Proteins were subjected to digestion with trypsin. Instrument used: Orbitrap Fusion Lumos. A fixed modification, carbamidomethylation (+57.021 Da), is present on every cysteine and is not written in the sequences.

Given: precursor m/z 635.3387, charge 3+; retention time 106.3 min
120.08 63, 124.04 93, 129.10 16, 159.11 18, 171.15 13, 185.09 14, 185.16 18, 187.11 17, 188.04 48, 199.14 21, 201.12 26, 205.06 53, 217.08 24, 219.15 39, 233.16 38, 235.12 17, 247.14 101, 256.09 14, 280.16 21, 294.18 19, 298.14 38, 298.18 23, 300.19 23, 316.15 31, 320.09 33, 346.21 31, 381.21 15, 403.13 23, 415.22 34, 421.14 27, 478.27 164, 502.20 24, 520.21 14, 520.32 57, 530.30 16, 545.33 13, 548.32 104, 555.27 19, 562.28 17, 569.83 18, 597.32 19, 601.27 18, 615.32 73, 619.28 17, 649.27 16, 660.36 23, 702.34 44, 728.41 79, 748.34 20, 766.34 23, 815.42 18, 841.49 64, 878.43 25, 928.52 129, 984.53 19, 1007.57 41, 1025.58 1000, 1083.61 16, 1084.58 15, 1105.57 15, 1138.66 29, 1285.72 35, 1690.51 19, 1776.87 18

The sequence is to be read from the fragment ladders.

The precursor has m/z 635.3387 and charge 3+, which gives a neutral mass of 1902.994 Da.

y ions, from the C-terminus, starting at water plus a proton (19.018):
y2 294.18: +275.16 = a gap consistent with F + K
y3 381.21: +87.03 = S
y4 478.27: +97.06 = P
y5 615.32: +137.05 = H
y6 728.41: +113.09 = L/I
y7 841.49: +113.08 = L/I
y8 928.52: +87.03 = S
y9 1025.58: +97.06 = P
y10 1138.66: +113.08 = L/I
y11 1285.72: +147.06 = F
Going from the last y ion to the whole peptide (MH+): 618.28 = a gap that this step does not resolve

b series | from N-terminus | start H+ (1.007):
b2 205.06: +204.05 = a gap consistent with G + M(+15.99)
b3 320.09: +115.03 = D
b4 421.14: +101.05 = T
b5 520.21: +99.07 = V
b6 619.28: +99.07 = V
b7 766.34: +147.06 = F

From these steps alone: (204.05 Da)DTVVFLPSLLHPS(275.16 Da). Each L may be isoleucine.

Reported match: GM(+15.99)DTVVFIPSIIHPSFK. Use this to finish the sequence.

GM(+15.99) accounts for the 204.05 gap (calc. 204.057).
FK accounts for the 275.16 gap (calc. 275.163).
Calculated mass 1902.991 Da; observed 1902.994 Da.

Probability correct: 99%
Fragment ions: y9 at 1025.58, y4 at 478.27, y8 at 928.52, int. PSIIH at 548.32, int. VF at 247.14, y6 at 728.41, y5 at 615.32, y7 at 841.49, Imm-F at 120.08, b2 at 205.06, b7-CH4SO at 702.34, y9-H2O at 1007.57, int. VF-CO at 219.15, int. DTV-H2O at 298.14, y11 at 1285.72, int. DTVV at 415.22, b3 at 320.09, int. DTV at 316.15, int. VVF at 346.21, y10 at 1138.66, b4 at 421.14, int. TV at 201.12, b5-H2O at 502.20, int. DT at 217.08, int. IPS at 298.18, b7 at 766.34, b4-H2O at 403.13, int. TVV at 300.19, int. VV at 199.14, int. IPS-H2O at 280.16, b7-H2O at 748.34, y2 at 294.18, y5-H2O at 597.32, b6-H2O at 601.27, y10++ at 569.83, int. HP at 235.12, b6 at 619.28, y1-H2O at 129.10, y3 at 381.21, int. PS at 185.09, b5 at 520.21, b3-CH4SO at 256.09, int. VV-CO at 171.15